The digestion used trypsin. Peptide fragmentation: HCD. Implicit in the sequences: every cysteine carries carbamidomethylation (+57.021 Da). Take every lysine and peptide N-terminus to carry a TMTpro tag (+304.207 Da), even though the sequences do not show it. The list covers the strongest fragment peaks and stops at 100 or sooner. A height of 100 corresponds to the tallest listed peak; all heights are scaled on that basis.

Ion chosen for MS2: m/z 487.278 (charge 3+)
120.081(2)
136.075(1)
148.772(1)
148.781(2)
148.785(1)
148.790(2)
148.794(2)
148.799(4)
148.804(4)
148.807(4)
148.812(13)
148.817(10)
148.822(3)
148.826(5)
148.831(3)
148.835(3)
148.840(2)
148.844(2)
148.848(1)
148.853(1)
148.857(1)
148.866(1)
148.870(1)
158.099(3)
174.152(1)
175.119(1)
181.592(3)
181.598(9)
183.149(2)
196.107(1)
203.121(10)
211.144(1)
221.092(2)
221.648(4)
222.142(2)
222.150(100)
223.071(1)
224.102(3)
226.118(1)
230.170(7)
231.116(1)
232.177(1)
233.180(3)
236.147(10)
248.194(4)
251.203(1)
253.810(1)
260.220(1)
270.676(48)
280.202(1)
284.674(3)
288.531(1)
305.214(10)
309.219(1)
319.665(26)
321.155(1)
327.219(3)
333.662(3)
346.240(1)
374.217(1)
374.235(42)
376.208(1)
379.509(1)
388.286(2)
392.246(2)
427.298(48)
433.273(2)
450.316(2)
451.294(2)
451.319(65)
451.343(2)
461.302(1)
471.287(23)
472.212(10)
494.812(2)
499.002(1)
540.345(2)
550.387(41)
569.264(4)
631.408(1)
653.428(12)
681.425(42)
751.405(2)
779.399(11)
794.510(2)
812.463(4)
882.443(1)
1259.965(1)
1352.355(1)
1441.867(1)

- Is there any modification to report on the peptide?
  Yes, phosphorylation on S1.

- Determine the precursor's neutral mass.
  1458.812 Da, i.e. (m/z − 1.00728) × 3.

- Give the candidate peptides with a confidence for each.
  S[+79.9663]PPLMVK (0.99)

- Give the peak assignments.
  305.21  intact tag
451.32  y1
471.29  b2-H3PO4
472.21  b1
494.81  y6++
550.39  y2
569.26  b2
681.43  y3
751.41  a4
779.40  b4
794.51  y4
812.46  b5-H3PO4

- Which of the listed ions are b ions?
  b1, b2 and b4.

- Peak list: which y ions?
  y1, y2, y3, y4 and y6.